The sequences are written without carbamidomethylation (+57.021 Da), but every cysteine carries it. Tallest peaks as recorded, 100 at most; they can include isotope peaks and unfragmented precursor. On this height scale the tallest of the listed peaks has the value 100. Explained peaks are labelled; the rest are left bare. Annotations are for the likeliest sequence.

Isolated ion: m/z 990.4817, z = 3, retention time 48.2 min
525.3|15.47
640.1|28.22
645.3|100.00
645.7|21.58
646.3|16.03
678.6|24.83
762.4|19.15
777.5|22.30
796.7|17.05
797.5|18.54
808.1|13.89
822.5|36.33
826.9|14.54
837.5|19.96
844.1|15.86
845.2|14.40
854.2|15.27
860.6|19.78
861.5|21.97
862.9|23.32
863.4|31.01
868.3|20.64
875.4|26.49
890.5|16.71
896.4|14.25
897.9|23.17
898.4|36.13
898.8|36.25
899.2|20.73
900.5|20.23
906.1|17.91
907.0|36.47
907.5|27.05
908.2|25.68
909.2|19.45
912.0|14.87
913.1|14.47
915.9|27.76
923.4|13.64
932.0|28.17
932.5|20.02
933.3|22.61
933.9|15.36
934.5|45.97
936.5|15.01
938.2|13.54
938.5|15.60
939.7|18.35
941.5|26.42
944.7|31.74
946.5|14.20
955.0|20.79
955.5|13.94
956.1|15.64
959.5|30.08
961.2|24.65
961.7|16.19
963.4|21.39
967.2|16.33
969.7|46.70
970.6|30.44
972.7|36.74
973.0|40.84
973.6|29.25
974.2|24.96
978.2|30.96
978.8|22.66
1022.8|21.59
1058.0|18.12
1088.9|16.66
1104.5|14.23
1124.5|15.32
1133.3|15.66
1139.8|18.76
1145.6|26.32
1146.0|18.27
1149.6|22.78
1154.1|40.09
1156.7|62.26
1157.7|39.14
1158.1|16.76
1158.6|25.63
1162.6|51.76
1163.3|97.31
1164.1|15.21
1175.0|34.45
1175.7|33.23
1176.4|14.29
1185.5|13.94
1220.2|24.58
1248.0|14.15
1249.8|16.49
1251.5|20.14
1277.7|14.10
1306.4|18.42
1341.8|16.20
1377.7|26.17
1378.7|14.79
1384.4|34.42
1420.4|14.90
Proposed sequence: unknown

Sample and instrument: The material is from Arabidopsis thaliana. Sample conditions: strain: Col-0; material: seedlings; time: 12 days growth; extract: Strep-Tactin affinity purification of TST-AGO1 complexes. The peptides come from proteins digested with trypsin. MS/MS on Orbitrap Fusion, fragmentation by CID. Fragments were measured at unit resolution, so match them within 0.5 m/z.